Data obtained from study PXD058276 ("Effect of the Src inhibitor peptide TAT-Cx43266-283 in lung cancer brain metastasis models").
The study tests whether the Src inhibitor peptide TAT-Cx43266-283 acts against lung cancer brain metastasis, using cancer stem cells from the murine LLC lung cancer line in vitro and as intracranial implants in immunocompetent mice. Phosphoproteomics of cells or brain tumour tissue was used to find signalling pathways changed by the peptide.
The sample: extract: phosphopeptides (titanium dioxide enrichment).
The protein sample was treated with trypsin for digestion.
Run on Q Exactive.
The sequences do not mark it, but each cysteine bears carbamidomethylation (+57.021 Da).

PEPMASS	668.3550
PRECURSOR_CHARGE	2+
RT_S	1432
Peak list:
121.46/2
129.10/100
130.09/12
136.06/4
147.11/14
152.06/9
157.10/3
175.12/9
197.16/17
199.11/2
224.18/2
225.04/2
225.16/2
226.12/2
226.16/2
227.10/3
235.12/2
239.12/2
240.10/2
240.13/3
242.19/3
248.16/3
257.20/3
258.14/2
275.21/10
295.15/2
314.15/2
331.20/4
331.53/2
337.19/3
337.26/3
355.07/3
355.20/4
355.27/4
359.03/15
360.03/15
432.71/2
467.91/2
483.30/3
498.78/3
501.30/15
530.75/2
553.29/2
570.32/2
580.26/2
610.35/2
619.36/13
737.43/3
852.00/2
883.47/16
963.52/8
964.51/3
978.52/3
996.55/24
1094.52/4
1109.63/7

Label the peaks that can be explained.
147.11,y1 +K
275.21,y2 +K
501.30,y4 +PE
1094.52,y9
242.19,b2 +KI
355.27,b3 +L
129.10,y1-H2O
130.09,y1-NH3
257.20,y2-H2O
570.32,y5-H3PO4
883.47,y8-H3PO4
996.55,y9-H3PO4
498.78,y9-H3PO4++
1109.63,y10-H3PO4
224.18,b2-H2O
225.16,b2-NH3
337.26,b3-H2O
737.43,b7-H3PO4
963.52,b9-H3PO4
619.36,precursor-H3PO4++
314.15,internal GQQ
337.19,internal PEK-H2O
355.20,internal PEK

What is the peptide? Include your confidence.
KILGQQS[Phospho]PEKK
P(correct): 99%

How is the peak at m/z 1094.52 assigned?
Peak m/z 1094.52 -> y9: the last 9 residues (LGQQSPEKK), charge 1+.